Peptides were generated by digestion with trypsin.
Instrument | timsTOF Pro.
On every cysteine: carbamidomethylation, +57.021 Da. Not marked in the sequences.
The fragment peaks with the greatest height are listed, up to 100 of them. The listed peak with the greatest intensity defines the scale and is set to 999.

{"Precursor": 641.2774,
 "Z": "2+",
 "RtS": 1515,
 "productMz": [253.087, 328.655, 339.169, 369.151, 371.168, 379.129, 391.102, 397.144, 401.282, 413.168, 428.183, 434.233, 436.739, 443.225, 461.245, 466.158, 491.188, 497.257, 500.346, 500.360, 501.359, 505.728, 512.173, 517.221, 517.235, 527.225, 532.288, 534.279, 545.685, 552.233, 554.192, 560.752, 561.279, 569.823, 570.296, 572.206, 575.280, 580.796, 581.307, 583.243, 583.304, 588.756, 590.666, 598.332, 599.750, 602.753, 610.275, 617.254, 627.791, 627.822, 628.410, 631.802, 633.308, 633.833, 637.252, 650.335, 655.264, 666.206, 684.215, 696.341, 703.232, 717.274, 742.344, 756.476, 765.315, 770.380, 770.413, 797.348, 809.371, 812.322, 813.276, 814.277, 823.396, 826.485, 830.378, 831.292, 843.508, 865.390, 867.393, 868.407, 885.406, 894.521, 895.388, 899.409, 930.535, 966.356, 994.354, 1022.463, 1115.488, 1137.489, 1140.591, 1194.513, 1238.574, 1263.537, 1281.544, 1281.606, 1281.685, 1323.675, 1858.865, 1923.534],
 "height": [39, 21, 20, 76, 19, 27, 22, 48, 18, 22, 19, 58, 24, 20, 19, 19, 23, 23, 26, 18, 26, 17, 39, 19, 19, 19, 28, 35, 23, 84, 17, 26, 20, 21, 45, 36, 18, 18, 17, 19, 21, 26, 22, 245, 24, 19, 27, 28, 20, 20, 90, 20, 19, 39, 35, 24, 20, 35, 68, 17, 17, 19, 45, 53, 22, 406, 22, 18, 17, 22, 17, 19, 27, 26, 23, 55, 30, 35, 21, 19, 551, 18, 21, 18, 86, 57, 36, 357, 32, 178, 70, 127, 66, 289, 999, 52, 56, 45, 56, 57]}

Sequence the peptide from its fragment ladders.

Given a precursor m/z of 641.2774 and a charge of 2+, the neutral mass equals 1280.540 Da.

The y series is read from the C-terminus and starts from water plus a proton (19.018):
y 598.332: +579.314 = an open gap
y 770.380: +172.048 = possibly D + G (order not shown)
y 885.406: +115.026 = D
y 1022.463: +137.057 = H
y 1137.489: +115.026 = D
y 1194.513: +57.024 = G
Step from the last y ion to MH+: 87.03 = S

b ladder, read from the N-terminal end, beginning with a proton (1.007):
b 397.144: +396.137 = an open gap
b 512.173: +115.029 = D
b 684.215: +172.042 = possibly D + G (order not shown)
b 831.292: +147.077 = F
b 994.354: +163.062 = Y
Beyond the last b ion, up to the whole peptide (MH+, less water): 269.18 = possibly L/I + R (order not shown)

The steps fix SGDHD[172.042]FY[269.18], where a mass stands for residues that they leave open.

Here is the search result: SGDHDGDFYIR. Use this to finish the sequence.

172.042 = GD (calculated 172.048)
269.18 = IR (calculated 269.185)
Its calculated mass is 1280.542 Da, and the precursor gives 1280.540.

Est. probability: 0.99
Fragment annotation: 369.151 = a4; 397.144 = b4; 512.173 = b5; 581.307 = y4-NH3; 588.756 = y10-H2O++; 598.332 = y4; 666.206 = b7-H2O; 684.215 = b7; 770.380 = y6; 813.276 = b8-H2O; 831.292 = b8; 867.393 = y7-H2O; 885.406 = y7; 966.356 = a9; 994.354 = b9; 1022.463 = y8; 1137.489 = y9; 1194.513 = y10; 1281.544 = prec